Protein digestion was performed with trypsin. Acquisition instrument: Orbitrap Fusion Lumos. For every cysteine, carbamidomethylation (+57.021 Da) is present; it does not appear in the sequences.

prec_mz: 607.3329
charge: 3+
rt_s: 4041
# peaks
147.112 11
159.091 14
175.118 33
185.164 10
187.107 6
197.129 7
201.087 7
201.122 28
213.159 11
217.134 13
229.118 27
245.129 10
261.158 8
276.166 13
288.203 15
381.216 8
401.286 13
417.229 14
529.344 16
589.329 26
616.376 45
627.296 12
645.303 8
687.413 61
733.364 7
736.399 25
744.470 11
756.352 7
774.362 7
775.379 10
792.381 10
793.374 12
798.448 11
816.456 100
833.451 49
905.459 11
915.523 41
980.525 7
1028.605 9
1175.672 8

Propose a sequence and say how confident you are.
VEESSIFLVEASQILR - confident

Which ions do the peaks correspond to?
175.12 [y(1)] | 185.16 [int(LV-CO)] | 201.09 [int(EA)] | 201.12 [a(2)] | 213.16 [int(LV)] | 229.12 [b(2)] | 261.16 [int(IF)] | 288.20 [y(2)] | 401.29 [y(3)] | 529.34 [y(4)] | 616.38 [y(5)] | 627.30 [b(6)-H2O] | 645.30 [b(6)] | 687.41 [y(6)] | 774.36 [b(7)-H2O] | 792.38 [b(7)] | 798.45 [y(7)-H2O] | 816.46 [y(7)] | 905.46 [b(8)] | 915.52 [y(8)] | 1028.61 [y(9)] | 1175.67 [y(10)]

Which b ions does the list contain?
b2, b6, b7 and b8.

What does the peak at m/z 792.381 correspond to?
The identity of the m/z 792.381 peak is b(7): the first 7 residues (VEESSIF), charge 1+.

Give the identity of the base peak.
m/z 816.456 is assigned as y(7), that is, the last 7 residues (EASQILR), charge 1+.

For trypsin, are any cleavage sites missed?
Missed sites: 0.